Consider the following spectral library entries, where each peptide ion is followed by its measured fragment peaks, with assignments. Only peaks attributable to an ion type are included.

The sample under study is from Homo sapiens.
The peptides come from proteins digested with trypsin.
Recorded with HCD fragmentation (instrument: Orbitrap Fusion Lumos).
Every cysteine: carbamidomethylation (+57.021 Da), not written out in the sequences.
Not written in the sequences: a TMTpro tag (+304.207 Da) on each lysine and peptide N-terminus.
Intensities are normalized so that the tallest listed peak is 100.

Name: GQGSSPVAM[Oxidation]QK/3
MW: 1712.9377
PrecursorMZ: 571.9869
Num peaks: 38
169.134 26 internal-PV-CO
197.129 10 internal-PV
219.080 9 internal-AM[Oxidation]
268.166 10 internal-PVA
276.102 4 internal-M[Oxidation]Q
281.680 5 y2-NH3^2
305.215 6 whole tag
331.712 6 y3-CH4SO^2
355.198 5 y3-NH3^2
362.237 6 b1
363.711 10 y3^2
367.231 10 y4-CH4SO^2
399.230 4 y4^2
415.201 3 internal-PVAM[Oxidation]
451.321 61 y1
465.291 5 y6-CH4SO^2
490.296 13 b2
497.291 13 y6^2
547.317 16 b3
550.655 3 prec-CH4SO^3
561.369 6 y2-H2O
562.353 27 y2-NH3
579.380 53 y2
606.354 6 a4
616.338 11 b4-H2O
634.349 27 b4
662.417 22 y3-CH4SO
693.386 15 a5
703.370 62 b5-H2O
721.381 100 b5
726.415 21 y3
733.454 30 y4-CH4SO
797.452 26 y4
832.522 4 y5-CH4SO
889.507 15 a7
896.520 4 y5
917.501 29 b7
988.539 13 b8
Estimated confidence: very strong

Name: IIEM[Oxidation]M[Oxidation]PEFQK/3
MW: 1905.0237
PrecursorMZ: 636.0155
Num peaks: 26
120.081 11 F immonium
199.107 23 internal-PE-CO
227.102 38 internal-PE
245.095 6 internal-M[Oxidation]P
259.075 7 internal-EM[Oxidation]-H2O
277.085 26 internal-EM[Oxidation]
305.214 18 whole tag
374.171 7 internal-PEF
390.170 12 internal-IEM[Oxidation]
390.304 10 a1
418.299 63 b1
451.320 100 y1
476.775 13 y5^2
531.383 61 b2
562.352 23 y2-NH3
579.379 40 y2
632.430 5 a3
660.425 71 b3
726.447 60 y3
743.463 16 b4-CH4SO
807.461 57 b4
837.480 8 y4-H2O
855.489 12 y4
890.498 26 b5-CH4SO
952.543 50 y5
954.496 33 b5
Estimated confidence: very strong

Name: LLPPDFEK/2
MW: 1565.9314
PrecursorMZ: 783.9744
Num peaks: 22
120.081 4 F immonium
213.087 1 internal-PD
305.214 12 whole tag
390.304 15 a1
418.299 56 b1
451.320 18 y1
457.210 1 internal-PPDF
470.260 3 y5^2
503.388 7 a2
518.786 18 y6^2
531.383 59 b2
580.363 5 y2
586.250 4 internal-PPDFE
628.436 2 b3
727.431 15 y3
840.516 8 b5
842.459 5 y4
939.511 17 y5
1018.553 5 y6-H2O
1036.564 100 y6
1116.626 3 b7
1149.648 14 y7
Estimated confidence: very strong